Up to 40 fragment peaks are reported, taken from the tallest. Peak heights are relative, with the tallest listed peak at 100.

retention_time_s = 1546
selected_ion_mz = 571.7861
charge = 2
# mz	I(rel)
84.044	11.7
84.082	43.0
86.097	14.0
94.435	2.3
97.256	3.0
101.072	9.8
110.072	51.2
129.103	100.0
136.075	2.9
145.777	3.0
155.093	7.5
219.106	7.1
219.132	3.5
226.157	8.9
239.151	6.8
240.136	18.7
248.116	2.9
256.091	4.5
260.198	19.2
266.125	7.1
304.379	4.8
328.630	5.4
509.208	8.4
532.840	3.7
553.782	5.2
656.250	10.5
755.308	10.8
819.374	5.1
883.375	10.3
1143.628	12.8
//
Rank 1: HQDQM(+15.99)VQKI - 0.99
Modified residues: oxidation on M5
Formula: C47H79N15O16S
Monoisotopic mass: 1141.5550 Da
Mass error: +2.3 ppm
Backbone bonds with an ion: 5 of 8
Species: Homo sapiens
Precursor neutral mass: 1141.558 Da
Ions assigned: immonium Q-NH3 (84.044); immonium K-NH3 (84.082); immonium L/I (86.097); immonium Q (101.072); immonium H (110.072); b2-H2O (248.116); y2 (260.198); b2 (266.125); b5++ (328.630); b4 (509.208); b5 (656.250); b6 (755.308); b7-CH4SO (819.374); b7 (883.375)

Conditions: The sample analysed here came from Homo sapiens. Experimental condition: extract: MHC class I immunoprecipitated peptides. Proteolytic digestion was not part of the sample preparation. Recorded on orbitrap.